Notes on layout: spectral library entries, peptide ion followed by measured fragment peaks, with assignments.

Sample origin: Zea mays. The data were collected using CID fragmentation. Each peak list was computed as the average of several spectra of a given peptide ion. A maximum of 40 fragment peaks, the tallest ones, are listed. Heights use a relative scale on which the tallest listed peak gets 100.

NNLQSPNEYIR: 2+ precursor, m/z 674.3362
229.089 16 b2
325.145 9 b3-17
342.171 25 b3
436.175 5
451.259 8 y3
453.202 10 b4-17
470.228 10 b4
540.232 8 b5-17
557.259 11 b5
580.299 5 y4
656.809 6
657.303 7
665.324 9 precursor-18(2+)
665.815 21 precursor-17(2+)
694.342 7 y5
791.394 77 y6
860.414 4 y7-18
861.402 5 y7-17
878.424 100 y7
988.471 7 y8-18
989.462 16 y8-17
1006.482 75 y8
1016.468 5
1119.566 22 y9
1244.578 6
ID confidence: 99%

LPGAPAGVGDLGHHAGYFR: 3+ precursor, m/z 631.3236
273.172 9
311.202 12 a4
339.189 10 b4
375.677 12 y6(2+)
388.158 9
504.241 17
518.585 9
529.257 30 y9(2+)
542.262 12 y4
593.619 67 y18(3+)
613.300 21 y5
615.291 16 y11(2+)
682.255 8
693.332 17 y13(2+)
718.366 9
727.389 9
728.846 12 y14(2+)
742.360 9
750.355 26 y6
750.404 8
756.392 8
768.368 7 y15-18(2+)
768.869 21 y15-17(2+)
777.372 100 y15(2+)
804.384 11 y16-17(2+)
805.396 35
812.373 11
812.884 13 y16(2+)
835.425 9 b10
836.425 13
841.404 30 y17(2+)
876.439 15
881.403 9 y18-17(2+)
889.919 13 y18(2+)
936.457 11
982.435 17
984.448 11
999.446 18
1000.444 52
1113.528 11
ID confidence: 99%